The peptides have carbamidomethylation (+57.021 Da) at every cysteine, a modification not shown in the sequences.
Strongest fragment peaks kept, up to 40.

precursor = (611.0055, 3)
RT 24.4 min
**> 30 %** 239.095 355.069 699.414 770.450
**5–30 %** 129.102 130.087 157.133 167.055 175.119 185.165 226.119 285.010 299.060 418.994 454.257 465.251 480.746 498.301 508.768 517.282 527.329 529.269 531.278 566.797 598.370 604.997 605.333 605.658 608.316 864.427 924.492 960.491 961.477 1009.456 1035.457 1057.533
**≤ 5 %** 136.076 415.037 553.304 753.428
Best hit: RVEIPSANGHATAPALAR
Assignment confidence: 90%
Chemical formula: C78H131N27O24; Calculated mass: 1829.9860 Da; Mass error: +4.7 ppm; Explained intensity: 38%; Backbone bonds with an ion: 8 of 17; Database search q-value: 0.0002; Source protein: Beta-lactamase class C family protein (CCNA_00255, A0A0H3C4U3)
Peak assignments:
  175.12 y1
  527.33 y5
  598.37 y6
  699.41 y7
  770.45 y8
  454.26 y9^2+
  498.30 b4
  753.43 b7
  924.49 b9
  531.28 b10^2+
  566.80 b11^2+
  608.32 b12-H2O^2+
  605.00 parent-H2O^3+
  605.33 parent-NH3^3+

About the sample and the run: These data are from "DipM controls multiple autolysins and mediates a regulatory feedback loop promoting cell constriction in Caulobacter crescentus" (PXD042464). Species: Caulobacter vibrioides. Experimental condition: strain: NA1000 derivative; material: cells; extract: anti-FLAG co-immunoprecipitation after formaldehyde crosslinking. The proteins had been digested by trypsin. Instrument: Q Exactive Plus, HCD.